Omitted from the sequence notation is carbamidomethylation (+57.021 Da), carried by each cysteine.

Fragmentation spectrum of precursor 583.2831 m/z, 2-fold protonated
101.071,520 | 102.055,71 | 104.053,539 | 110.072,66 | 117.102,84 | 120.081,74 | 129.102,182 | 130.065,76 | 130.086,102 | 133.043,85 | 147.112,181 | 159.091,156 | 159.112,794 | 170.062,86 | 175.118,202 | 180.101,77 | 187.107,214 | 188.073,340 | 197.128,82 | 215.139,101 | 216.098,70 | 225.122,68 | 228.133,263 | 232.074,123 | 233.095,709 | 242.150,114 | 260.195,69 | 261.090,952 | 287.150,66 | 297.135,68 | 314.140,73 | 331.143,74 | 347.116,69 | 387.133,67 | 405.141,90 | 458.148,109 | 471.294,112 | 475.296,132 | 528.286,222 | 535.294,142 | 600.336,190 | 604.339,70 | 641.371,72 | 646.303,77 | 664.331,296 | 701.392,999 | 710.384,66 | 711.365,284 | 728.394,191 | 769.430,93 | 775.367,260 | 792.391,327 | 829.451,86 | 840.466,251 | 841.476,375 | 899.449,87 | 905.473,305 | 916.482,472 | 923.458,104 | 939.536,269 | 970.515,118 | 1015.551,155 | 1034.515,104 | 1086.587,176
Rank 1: MELQEM[+15.9949]QLK, probability 50% or MEIQEM[+15.9949]QLK, probability 50%
Neutral mass: 1164.552 Da
Interpreted peaks for the leading candidate: 147.112 -> y1, 260.195 -> y2, 535.294 -> y4, 664.331 -> y5, 792.391 -> y6, 905.473 -> y7, 1034.515 -> y8, 261.090 -> b2, 129.102 -> y1-18, 130.086 -> y1-17, 471.294 -> y4-64, 600.336 -> y5-64, 728.394 -> y6-64, 775.367 -> y6-17, 841.476 -> y7-64, 970.515 -> y8-64, 233.095 -> a2, 387.133 -> int QEM[+15.9949]-18, 405.141 -> int QEM[+15.9949], 101.071 -> imm(Q), 102.055 -> imm(E), 104.053 -> imm(M)

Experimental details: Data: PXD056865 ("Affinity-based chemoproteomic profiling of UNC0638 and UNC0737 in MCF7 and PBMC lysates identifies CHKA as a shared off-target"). Material from Homo sapiens was analysed. Experimental condition: strain: peripheral blood mononuclear cells; material: whole cell lysate; extract: affinity pull-down on immobilised UNC0965 (biotinylated UNC0638). Digestion protease: trypsin. The experiment used Q Exactive as its mass spectrometer. Charge deconvolution was applied to those fragments whose charge was readable.